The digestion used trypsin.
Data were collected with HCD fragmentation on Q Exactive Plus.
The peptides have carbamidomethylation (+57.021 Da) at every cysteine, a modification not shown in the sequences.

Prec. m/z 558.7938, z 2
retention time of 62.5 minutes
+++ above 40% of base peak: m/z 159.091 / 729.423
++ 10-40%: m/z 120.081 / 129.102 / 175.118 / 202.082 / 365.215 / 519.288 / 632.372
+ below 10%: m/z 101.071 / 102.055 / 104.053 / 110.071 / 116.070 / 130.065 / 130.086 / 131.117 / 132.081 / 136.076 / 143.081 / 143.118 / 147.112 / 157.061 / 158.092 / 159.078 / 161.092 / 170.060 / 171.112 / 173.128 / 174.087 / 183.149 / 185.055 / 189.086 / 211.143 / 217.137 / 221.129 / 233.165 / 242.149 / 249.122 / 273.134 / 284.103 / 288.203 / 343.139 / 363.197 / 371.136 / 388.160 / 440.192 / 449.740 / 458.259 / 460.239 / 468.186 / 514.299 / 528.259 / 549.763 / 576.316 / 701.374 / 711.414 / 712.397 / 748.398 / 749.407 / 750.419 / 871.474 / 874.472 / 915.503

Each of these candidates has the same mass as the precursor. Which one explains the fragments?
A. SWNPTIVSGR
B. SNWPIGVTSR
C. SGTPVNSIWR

SNWPIGVTSR, choice B. Matched b and y ions by option: 5 for A, 10 for B and 2 for C.

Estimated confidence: confident, 99%
Peak labels: 143.118 (internal IG-CO); 158.092 (y1-NH3+); 159.091 (immonium W); 161.092 (internal TS-CO); 171.112 (internal IG); 174.087 (a2+); 175.118 (y1+); 183.149 (internal PI-CO); 185.055 (b2-NH3+); 189.086 (internal TS); 202.082 (b2+); 211.143 (internal PI); 363.197 (y3+); 365.215 (y7++); 371.136 (b3-NH3+); 388.160 (b3+); 449.740 (y8-NH3++); 458.259 (y8++); 468.186 (b4-NH3+); 519.288 (y5+); 632.372 (y6+); 711.414 (y7-H2O+); 712.397 (y7-NH3+); 729.423 (y7+); 915.503 (y8+)